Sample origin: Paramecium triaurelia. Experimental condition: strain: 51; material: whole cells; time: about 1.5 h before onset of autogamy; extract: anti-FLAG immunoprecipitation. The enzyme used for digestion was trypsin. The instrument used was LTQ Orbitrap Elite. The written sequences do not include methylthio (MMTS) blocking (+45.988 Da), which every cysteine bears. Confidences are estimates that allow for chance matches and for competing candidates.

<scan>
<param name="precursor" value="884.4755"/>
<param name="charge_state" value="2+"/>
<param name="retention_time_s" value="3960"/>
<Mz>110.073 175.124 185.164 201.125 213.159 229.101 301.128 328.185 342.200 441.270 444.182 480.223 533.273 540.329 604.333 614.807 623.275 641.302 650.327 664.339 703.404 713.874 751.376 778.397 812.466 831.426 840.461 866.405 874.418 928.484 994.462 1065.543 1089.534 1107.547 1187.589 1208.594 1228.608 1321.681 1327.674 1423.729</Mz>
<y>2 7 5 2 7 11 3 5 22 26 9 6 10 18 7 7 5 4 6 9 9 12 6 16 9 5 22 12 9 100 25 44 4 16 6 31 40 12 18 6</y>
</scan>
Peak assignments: 831.426 y7; 928.484 y8 +P; 1065.543 y9 +H; 533.273 y9++; 1228.608 y10 +Y; 614.807 y10++; 1327.674 y11 +V; 664.339 y11++; 713.874 y12++ +V; 778.397 y13++ +E; 213.159 b2 +IV; 342.200 b3 +E; 441.270 b4 +V; 703.404 b6 +VY; 840.461 b7 +H; 185.164 a2; 812.466 a7; 301.128 int YH; 328.185 int VEV; 110.073 H immonium
Top candidate: IVEVVYHPSNNELVR (0.99)
Calculated mass: 1766.9315 Da
Bonds covered: 7 of 14
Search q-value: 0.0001
Order taken from the database: I1-V2, S9-R15